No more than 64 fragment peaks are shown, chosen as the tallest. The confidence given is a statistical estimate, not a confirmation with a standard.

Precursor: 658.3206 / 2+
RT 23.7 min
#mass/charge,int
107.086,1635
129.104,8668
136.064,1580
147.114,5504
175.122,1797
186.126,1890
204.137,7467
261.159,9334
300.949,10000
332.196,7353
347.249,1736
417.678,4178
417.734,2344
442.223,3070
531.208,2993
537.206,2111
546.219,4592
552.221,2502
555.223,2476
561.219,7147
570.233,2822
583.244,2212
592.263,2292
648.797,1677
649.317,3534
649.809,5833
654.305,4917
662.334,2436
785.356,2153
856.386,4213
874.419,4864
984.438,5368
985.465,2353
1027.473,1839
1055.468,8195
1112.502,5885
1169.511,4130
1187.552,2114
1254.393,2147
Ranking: {"GGGGGRPDMAQAGGK": "very strong"}
Modified residues: none | Molecular formula: C51H86N20O19S | Precursor mass error: +12.7 ppm | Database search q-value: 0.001 | Precursor neutral mass: 1314.627 Da | Order taken from the database: G1-R6, P7-D8
Peaks accounted for: {"y3": 261.159, "y1-H2O": 129.104, "b12": 1055.468, "y2": 204.137, "y4": 332.196, "b13": 1112.502, "precursor-NH3++": 649.809, "y1": 147.114, "b11": 984.438, "b8": 654.305, "y9": 874.419, "b10": 856.386, "b14": 1169.511, "precursor-H2O++": 649.317, "b6": 442.223, "y7": 662.334, "b9": 785.356, "y2-H2O": 186.126}

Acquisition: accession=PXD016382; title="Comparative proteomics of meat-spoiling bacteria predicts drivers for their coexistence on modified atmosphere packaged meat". Five meat-spoiling bacteria (Brochothrix thermosphacta and four lactic acid bacteria of the genera Carnobacterium and Leuconostoc) were grown in a meat simulation medium under constant aeration with air, 100% N2, 30% CO2/70% O2 or 30% CO2/70% N2. The study asks how oxygen and carbon dioxide reshape each species' proteome, using label-free quantitative proteomics of exponential-phase cells from triplicate cultures. The sample was digested using trypsin. Data were collected with HCD fragmentation on Q Exactive HF-X.